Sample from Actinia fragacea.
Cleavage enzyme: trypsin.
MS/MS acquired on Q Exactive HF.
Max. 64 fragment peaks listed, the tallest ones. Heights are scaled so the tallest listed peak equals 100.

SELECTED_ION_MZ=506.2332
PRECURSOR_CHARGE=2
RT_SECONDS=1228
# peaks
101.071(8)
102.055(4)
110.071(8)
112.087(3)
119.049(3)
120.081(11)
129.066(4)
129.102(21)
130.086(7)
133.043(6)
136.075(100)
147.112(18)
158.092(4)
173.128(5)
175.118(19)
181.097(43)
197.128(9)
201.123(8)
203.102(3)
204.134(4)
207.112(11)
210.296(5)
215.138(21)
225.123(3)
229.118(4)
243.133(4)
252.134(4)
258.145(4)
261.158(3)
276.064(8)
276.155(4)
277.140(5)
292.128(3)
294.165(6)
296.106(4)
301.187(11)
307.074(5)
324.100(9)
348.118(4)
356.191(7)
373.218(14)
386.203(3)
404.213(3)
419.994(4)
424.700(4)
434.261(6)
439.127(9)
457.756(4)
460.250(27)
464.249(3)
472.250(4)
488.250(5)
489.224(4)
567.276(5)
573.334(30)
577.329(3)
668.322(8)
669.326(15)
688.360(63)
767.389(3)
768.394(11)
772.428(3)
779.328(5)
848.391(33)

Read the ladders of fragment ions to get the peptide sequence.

Precursor neutral mass is 1010.452 Da (m/z 506.2332, charge state 2+).

Series: y; read from: C-terminus; start: water plus a proton (19.018):
y1 175.118: +156.100 = R
y3 373.218: +198.100 = a gap that could be P + T
y4 460.250: +87.032 = S
y5 573.334: +113.084 = L/I
y6 688.360: +115.026 = D
y7 848.391: +160.031 = C(+57.02)
The last y ion falls 163.07 short of MH+, which corresponds to Y

Stepping through the b ions from the N-terminus, beginning from a proton (1.007):
b2 324.100: +323.093 = a gap that could be C(+57.02) + Y
b3 439.127: +115.027 = D

These steps get as far as YC[Carbamidomethyl]DLS[gap 198.100]R, leaving the gaps open. L = Leu or Ile.

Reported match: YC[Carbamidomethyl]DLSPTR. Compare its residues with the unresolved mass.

198.100: PT, 198.100 by calculation
The peptide's calculated mass is 1010.449 Da.

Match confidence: 0.99
Matched peaks: 175.118 is y(1) +R, 373.218 is y(3) +PT, 460.250 is y(4) +S, 573.334 is y(5) +L, 688.360 is y(6) +D, 848.391 is y(7) +C[Carbamidomethyl], 424.700 is y(7)(2+), 324.100 is b(2) +YC[Carbamidomethyl], 439.127 is b(3) +D, 158.092 is y(1)-NH3, 356.191 is y(3)-NH3, 296.106 is a(2), 173.128 is int. LS-CO, 201.123 is int. LS, 229.118 is int. DL, 276.064 is int. C[Carbamidomethyl]D, 112.087 is Imm-R-NH3, 133.043 is Imm-C(cam), 136.075 is Imm-Y
Probably co-isolated: EIVTYQEK (2+), giving 147.112 is y(1), 243.133 is b(2), 276.155 is y(2), 404.213 is y(3), 567.276 is y(4), 668.322 is y(5), 767.389 is y(6)